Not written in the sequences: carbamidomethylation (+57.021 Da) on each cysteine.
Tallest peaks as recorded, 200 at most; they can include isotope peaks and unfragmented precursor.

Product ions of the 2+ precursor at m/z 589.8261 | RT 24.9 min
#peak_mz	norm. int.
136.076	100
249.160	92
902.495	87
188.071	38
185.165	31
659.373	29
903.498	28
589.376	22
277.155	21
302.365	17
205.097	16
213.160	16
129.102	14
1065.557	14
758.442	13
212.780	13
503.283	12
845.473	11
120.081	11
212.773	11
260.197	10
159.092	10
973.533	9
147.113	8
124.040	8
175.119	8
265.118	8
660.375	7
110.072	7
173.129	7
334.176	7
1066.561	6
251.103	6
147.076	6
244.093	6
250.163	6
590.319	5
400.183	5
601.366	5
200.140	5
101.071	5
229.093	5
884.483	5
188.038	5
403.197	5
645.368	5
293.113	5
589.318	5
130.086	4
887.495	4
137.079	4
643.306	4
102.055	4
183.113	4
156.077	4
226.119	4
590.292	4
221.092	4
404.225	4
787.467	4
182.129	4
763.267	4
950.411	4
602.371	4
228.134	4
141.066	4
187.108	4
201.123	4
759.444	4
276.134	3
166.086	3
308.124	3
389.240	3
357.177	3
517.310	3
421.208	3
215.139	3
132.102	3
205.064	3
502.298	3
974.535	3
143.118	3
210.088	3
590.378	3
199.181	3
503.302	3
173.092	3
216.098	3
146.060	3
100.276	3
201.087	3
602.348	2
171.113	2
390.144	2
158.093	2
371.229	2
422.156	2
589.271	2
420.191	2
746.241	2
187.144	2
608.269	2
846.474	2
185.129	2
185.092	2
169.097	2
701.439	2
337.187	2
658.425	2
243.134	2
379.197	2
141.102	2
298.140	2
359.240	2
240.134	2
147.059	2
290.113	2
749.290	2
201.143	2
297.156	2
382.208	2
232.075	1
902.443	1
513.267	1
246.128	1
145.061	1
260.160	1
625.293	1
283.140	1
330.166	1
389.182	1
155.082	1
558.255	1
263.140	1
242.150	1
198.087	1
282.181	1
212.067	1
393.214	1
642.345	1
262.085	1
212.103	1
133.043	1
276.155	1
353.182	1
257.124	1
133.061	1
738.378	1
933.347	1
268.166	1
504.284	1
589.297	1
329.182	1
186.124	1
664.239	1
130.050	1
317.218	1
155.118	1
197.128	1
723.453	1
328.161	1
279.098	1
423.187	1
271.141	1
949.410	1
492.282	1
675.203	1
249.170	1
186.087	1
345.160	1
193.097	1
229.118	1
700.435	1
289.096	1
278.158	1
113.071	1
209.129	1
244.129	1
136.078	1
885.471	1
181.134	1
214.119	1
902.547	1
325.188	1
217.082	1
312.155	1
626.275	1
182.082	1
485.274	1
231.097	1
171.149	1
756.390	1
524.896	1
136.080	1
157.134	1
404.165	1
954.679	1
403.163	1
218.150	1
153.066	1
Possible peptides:
- LYGSVGVNEIK	99%
Backbone bonds with an ion: 10 of 10; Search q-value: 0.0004; Protein's organism: Legionella pneumophila; Observed mass: 1177.638 Da
Fragment ions:
| m/z | ion |
|---|---|
| 136.08 | imm Y |
| 249.16 | a2 |
| 902.50 | y9 |
| 659.37 | y6 |
| 903.50 | y9 iso1 |
| 277.16 | b2 |
| 129.10 | y1-H2O |
| 1065.56 | y10 |
| 758.44 | y7 |
| 503.28 | y4 |
| 845.47 | y8 |
| 260.20 | y2 |
| 147.11 | y1 |
| 660.38 | y6 iso1 |
| 334.18 | b3 |
| 1066.56 | y10 iso1 |
| 244.09 | int. NE |
| 250.16 | a2 iso1 |
| 400.18 | int. GVNE |
| 884.48 | y9-H2O |
| 403.20 | b4-H2O |
| 130.09 | y1-NH3 |
| 137.08 | imm Y iso1 |
| 102.06 | imm E |
| 226.12 | int. GSV-H2O |
| 221.09 | int. YG |
| 187.11 | int. SV |
| 759.44 | y7 iso1 |
| 308.12 | int. YGS |
| 389.24 | y3 |
| 357.18 | int. NEI |
| 421.21 | b4 |
| 215.14 | int. EI-CO |
| 216.10 | int. NE-CO |
| 602.35 | y5 |
| 371.23 | y3-H2O |
| 846.47 | y8 iso1 |
| 169.10 | int. SV-H2O |
| 243.13 | int. EI |
| 290.11 | int. YGS-H2O |
| 145.06 | int. GS |
| 393.21 | a4 |
| 642.35 | y6-NH3 |
| 504.28 | y4 iso1 |
| 186.12 | int. VN-CO |
| 271.14 | int. GVN |
| 193.10 | int. YG-CO |
| 278.16 | b2 iso1 |
| 244.13 | int. GSV |
| 885.47 | y9-NH3 |
| 214.12 | int. VN |
| 485.27 | y4-H2O |

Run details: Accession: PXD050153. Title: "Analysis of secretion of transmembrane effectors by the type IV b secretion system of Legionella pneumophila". The analysed material came from Legionella pneumophila. The proteins were cleaved with trypsin. Tandem mass spectra were obtained on Q Exactive by means of HCD fragmentation.